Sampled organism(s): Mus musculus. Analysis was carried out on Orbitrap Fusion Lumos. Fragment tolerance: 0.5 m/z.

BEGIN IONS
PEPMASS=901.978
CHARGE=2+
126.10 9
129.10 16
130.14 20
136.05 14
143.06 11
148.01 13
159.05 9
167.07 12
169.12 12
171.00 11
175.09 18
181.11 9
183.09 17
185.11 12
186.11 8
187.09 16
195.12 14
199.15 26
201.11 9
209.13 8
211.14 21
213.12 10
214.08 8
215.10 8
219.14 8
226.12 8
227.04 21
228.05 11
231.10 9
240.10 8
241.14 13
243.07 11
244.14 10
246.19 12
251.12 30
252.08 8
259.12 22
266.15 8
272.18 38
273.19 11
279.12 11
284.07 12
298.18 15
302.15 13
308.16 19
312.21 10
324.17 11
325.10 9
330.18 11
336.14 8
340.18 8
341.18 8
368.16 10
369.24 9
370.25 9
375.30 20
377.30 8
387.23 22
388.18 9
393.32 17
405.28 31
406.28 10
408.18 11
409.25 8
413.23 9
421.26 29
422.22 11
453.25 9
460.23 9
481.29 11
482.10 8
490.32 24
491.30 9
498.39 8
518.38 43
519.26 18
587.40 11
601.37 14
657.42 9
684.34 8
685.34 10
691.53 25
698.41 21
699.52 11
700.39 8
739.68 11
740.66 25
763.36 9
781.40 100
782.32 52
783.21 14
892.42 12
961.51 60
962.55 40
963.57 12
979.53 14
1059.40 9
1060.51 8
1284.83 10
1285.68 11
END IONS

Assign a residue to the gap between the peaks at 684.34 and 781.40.
Here the gap is 97.06, a match for proline (P) with its residue mass of 97.05.

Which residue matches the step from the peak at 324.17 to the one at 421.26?
That is a gap of 97.09, so it matches proline (P) (residue mass 97.05).

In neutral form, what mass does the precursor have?
The calculation (m/z − 1.00728) × 2 returns 1801.941 Da.

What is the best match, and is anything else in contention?
ILPPPLIPT[Phospho]PPPDEAR - 99%

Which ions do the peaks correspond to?
781.40 = y7+, 961.51 = y9-H3PO4+, 782.32 = y7+ isotope, 518.38 = b5+, 421.26 = b4+, 199.15 = a2+, 490.32 = y4+ or a5+, 227.04 = b2+, 375.30 = y3+, 519.26 = b5+ isotope, 175.09 = y1+, 393.32 = a4+, 246.19 = y2+, 422.22 = b4+ isotope, 1285.68 = y11+, 587.40 = y5+, 324.17 = b3+, 1284.83 = y12-H3PO4+, 763.36 = y7-H2O+, 1059.40 = y9+, 209.13 = b2-H2O+, 684.34 = y6+

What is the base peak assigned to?
Peak at m/z 781.40, assigned y7+: the last 7 residues (PPPDEAR), charge 1+.

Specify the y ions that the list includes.
y1, y2, y3, y5, y6, y7, y9 and y11.